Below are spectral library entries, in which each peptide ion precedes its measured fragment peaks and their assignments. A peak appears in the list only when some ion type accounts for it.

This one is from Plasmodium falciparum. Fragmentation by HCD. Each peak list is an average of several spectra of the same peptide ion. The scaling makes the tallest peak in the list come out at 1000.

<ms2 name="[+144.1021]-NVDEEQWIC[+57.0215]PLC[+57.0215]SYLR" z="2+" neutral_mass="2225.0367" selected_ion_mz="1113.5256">
<MZ>133.042 136.076 145.109 175.118 183.149 211.144 231.159 259.152 330.226 358.220 371.173 451.265 456.218 473.247 538.296 574.294 602.291 675.325 681.307 698.328 703.336 731.332 748.362 831.400 859.391 908.467 1017.475 1045.474 1068.494</MZ>
<rel_int>51 147 198 82 142 103 33 136 48 103 59 64 35 1000 153 57 439 93 38 93 76 343 82 36 367 335 37 70 243</rel_int>
<ion>"imm. C(cam)" "imm. Y" "whole tag" "y1" "int. PL-CO" "int. PL" "a1" "b1" "a2" "b2" "int. IC[+57.0215]P" "y3" "b3-NH3" "b3" "y4" "a4" "b4" "y10-H2O^2+" "y5-NH3" "y5" "a5" "b5" "y11^2+" "a6" "b6" "y7" "a7" "b7" "y8"</ion>
</ms2>
Certainty: 99%

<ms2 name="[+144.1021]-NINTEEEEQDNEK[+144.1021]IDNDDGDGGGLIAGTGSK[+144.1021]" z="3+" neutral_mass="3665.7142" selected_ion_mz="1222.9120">
<MZ>145.105 198.083 200.135 202.077 216.093 228.129 230.072 231.151 241.076 244.087 259.086 259.146 285.149 291.208 344.234 360.229 378.239 402.238 417.250 435.260 458.275 486.270 501.306 516.280 518.296 536.306 559.324 569.307 575.317 587.317 593.327 629.365 630.354 646.353 664.364 688.363 698.346 699.339 716.357 759.437 777.446 817.405 828.374 845.399 890.532 922.919 931.422 947.550 956.435 957.424 974.445 1004.572 1043.586 1045.477 1061.593 1103.482 1176.621 1217.526 1231.539 1233.642 1346.571 1577.750 1578.736 1589.654</MZ>
<rel_int>469 26 28 23 50 49 29 151 39 33 30 1000 31 495 172 28 298 43 22 451 81 466 38 74 35 296 37 174 93 117 761 31 24 90 821 42 57 43 179 34 244 25 30 182 39 38 55 52 30 32 115 47 38 35 271 63 23 26 25 124 39 27 30 22</rel_int>
<ion>"whole tag" "int. NT-H2O" "int. IN-CO" "int. DN-CO" "int. NT" "int. IN" "int. DN" "a1" "int. EE-H2O" "int. QD" "int. EE" "b1" "int. GGGL" "y1" "a2" "y2-H2O" "y2" "int. EK[+144.1021]" "y3-H2O" "y3" "a3" "b3" "int. K[+144.1021]ID" "int. NEK[+144.1021]" "y4-H2O" "y4" "a4" "b4-H2O" "y5-H2O" "b4" "y5" "int. NEK[+144.1021]I" "int. EK[+144.1021]ID" "y6-H2O" "y6" "a5" "b5-H2O" "b5-NH3" "b5" "y7-H2O" "y7" "a6" "b6-NH3" "b6" "y8" "b13-NH3^2+" "b13^2+" "y9" "b7-H2O" "b7-NH3" "b7" "y10" "y11-H2O" "b15^2+" "y11" "b8" "y12" "b18^2+" "b9" "y13" "b10" "y16" "y16 iso1" "b12"</ion>
</ms2>
Certainty: 99%